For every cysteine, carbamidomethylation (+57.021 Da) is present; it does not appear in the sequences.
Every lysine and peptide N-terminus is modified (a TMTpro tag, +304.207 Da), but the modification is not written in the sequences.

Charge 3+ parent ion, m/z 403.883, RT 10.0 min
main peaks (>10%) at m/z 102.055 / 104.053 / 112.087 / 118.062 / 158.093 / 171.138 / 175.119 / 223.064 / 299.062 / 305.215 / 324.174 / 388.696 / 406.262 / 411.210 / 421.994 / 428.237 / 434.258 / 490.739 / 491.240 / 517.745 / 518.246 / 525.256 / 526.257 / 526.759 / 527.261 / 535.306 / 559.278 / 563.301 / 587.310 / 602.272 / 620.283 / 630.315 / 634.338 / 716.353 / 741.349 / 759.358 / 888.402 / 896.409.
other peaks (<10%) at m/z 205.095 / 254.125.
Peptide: EEAMNRR, probability 0.99
Calculated monoisotopic mass: 1208.6256 Da
Cleavages seen: 4 of 6
Protein's organism: Mus musculus
Measured neutral mass: 1208.627 Da
Order not shown by the fragments: M4-R6
Fragment matches: 102.06 (immonium E), 104.05 (immonium M), 112.09 (immonium R-17), 158.09 (y1-17), 175.12 (y1), 305.22 (whole tag), 324.17 (y5^2+), 388.70 (y6^2+), 406.26 (a1), 428.24 (y3-17), 434.26 (b1), 535.31 (a2), 559.28 (y4-17), 563.30 (b2), 630.32 (y5-17), 634.34 (b3), 759.36 (y6-17)

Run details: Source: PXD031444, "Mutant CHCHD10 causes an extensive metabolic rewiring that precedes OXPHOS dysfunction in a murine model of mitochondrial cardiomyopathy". The sample material stems from Mus musculus. The peptides come from proteins digested with trypsin. Acquired on Orbitrap Fusion Lumos with HCD.